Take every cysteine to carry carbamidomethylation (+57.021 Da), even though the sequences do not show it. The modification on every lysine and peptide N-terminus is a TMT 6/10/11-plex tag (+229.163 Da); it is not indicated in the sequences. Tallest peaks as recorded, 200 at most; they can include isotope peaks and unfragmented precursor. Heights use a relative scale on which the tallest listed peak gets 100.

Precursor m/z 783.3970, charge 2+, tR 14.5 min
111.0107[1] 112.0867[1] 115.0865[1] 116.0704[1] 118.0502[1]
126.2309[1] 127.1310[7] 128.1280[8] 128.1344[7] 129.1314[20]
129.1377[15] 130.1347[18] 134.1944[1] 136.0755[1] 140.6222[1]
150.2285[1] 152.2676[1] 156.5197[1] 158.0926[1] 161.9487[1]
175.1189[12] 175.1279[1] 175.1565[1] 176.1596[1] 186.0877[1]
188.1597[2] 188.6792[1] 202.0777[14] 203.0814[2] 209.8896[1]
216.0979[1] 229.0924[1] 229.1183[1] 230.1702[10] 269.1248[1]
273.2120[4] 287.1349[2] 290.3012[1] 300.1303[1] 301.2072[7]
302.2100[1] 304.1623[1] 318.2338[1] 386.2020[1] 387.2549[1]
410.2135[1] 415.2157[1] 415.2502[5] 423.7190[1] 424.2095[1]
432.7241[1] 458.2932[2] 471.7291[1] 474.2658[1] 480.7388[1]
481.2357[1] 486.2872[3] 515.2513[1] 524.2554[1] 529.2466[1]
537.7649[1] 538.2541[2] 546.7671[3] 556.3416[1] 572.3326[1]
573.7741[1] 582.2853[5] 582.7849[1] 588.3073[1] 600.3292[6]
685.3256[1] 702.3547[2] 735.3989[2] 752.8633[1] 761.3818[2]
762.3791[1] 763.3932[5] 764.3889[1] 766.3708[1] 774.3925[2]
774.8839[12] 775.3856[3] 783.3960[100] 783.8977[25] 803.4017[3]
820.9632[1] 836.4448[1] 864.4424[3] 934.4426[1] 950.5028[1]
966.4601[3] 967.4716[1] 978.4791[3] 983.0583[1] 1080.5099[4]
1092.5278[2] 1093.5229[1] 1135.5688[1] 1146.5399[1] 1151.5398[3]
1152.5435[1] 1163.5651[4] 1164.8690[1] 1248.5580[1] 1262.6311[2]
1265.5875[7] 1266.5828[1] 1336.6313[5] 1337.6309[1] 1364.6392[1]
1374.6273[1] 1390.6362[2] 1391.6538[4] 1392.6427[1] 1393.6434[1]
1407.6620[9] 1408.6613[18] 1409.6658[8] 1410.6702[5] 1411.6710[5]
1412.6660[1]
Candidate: ANANYTNNAVER
Estimated confidence: 99%
Modified residues: only the fixed ones
Intensity explained: 74%
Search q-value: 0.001
Order not shown by the fragments: none
Fragment assignments:
* 783.3960 = precursor++
* 783.8977 = precursor++ isotope
* 129.1314 = tag reporter
* 130.1347 = tag reporter
* 129.1377 = tag reporter
* 175.1189 = y(1)
* 774.8839 = precursor-NH3++
* 230.1702 = cleaved tag
* 128.1280 = tag reporter
* 1265.5875 = y(11)
* 127.1310 = tag reporter
* 128.1344 = tag reporter
* 301.2072 = b(1)
* 600.3292 = b(4)
* 763.3932 = b(5)
* 415.2502 = b(2)
* 273.2120 = a(1)
* 1080.5099 = y(9)
* 1163.5651 = b(9)
* 775.3856 = precursor-NH3++ isotope
* 864.4424 = b(6)
* 486.2872 = b(3)
* 966.4601 = y(8)
* 1151.5398 = y(10)
* 978.4791 = b(7)
* 803.4017 = y(7)
* 774.3925 = precursor-H2O++
* 1092.5278 = b(8)
* 287.1349 = y(2)-NH3
* 735.3989 = a(5)
* 1262.6311 = b(10)
* 458.2932 = a(3)
* 702.3547 = y(6)
* 1266.5828 = y(11) isotope
* 1248.5580 = y(11)-NH3
* 685.3256 = y(6)-NH3
* 136.0755 = immonium Y
* 474.2658 = y(4)
* 158.0926 = y(1)-NH3
* 386.2020 = y(3)-NH3
* 300.1303 = internal NAN
* 304.1623 = y(2)
* 1093.5229 = b(8) isotope
* 1146.5399 = b(9)-NH3
* 229.1183 = internal VE
* 387.2549 = a(2)
* 112.0867 = immonium R-NH3
* 836.4448 = a(6)
* 588.3073 = y(5)
* 229.0924 = internal NN
* 1152.5435 = y(10) isotope
* 572.3326 = a(4)
* 1135.5688 = a(9)
* 967.4716 = y(8) isotope
* 216.0979 = internal TN
* 186.0877 = internal NA
* 302.2100 = b(1) isotope

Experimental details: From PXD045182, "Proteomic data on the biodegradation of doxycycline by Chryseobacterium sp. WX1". Species sampled: Chryseobacterium sp. P567. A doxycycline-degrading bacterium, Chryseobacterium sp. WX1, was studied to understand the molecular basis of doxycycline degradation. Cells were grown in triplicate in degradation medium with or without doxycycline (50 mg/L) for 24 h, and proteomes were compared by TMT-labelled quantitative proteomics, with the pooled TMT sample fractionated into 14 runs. Cleavage enzyme: trypsin. Spectra were acquired by HCD fragmentation; the instrument was Orbitrap Exploris 480.